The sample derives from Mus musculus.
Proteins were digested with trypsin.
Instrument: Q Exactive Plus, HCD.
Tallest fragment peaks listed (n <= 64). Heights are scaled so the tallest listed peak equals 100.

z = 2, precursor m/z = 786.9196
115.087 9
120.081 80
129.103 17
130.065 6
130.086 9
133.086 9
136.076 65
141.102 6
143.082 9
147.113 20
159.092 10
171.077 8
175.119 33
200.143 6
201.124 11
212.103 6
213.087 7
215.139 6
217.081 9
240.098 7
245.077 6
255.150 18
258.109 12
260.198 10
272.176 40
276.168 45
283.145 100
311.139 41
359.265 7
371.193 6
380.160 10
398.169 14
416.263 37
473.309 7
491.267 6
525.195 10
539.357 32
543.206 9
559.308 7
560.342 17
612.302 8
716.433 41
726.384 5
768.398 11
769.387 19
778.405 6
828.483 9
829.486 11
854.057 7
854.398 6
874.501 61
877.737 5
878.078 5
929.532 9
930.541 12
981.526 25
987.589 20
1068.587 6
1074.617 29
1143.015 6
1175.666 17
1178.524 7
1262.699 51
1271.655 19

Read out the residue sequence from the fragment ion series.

The precursor sits at m/z 786.9196 with charge 2+, so the neutral mass is 1571.825 Da.

y series, reading in from the C-terminus, initial value water plus a proton (19.018):
y1 147.113: +128.095 = K
y2 260.198: +113.085 = L/I
y3 359.265: +99.067 = V
y4 473.309: +114.044 = N
y5 560.342: +87.033 = S
y(n) 716.433: +156.091 = maybe R, or G + V; order not shown
y(n) 874.501: +158.068 = maybe A + S, or G + T; order not shown
y(n) 987.589: +113.088 = L/I
y(n) 1074.617: +87.028 = S
y(n) 1175.666: +101.049 = T
y(n) 1262.699: +87.033 = S
MH+ - last y ion: 310.13 = maybe F + Y; order not shown

b series (read from the N-terminus; start 1.007, a proton):
b2 311.139: +310.132 = maybe F + Y; order not shown
b3 398.169: +87.030 = S

That gives (310.132 Da)STSL(158.068 Da)(156.091 Da)SNVLK; these steps do not settle the rest. Each L may be isoleucine.

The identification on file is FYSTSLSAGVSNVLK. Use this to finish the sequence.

310.132 Da is FY, whose residues add up to 310.132.
158.068 Da is SA, whose residues add up to 158.069.
156.091 Da is GV, whose residues add up to 156.090.
Its calculated mass is 1571.820 Da, and the precursor gives 1571.825.

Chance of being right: 0.99
Annotation:
147.113	y1 +K
260.198	y2 +L
359.265	y3 +V
473.309	y4 +N
560.342	y5 +S
716.433	y7 +GV
874.501	y9 +SA
987.589	y10 +L
1074.617	y11 +S
1175.666	y12 +T
1262.699	y13 +S
311.139	b2 +FY
398.169	b3 +S
129.103	y1-H2O
130.086	y1-NH3
380.160	b3-H2O
283.145	a2
778.405	p-NH3 2+
201.124	internal SL
120.081	immonium F
136.076	immonium Y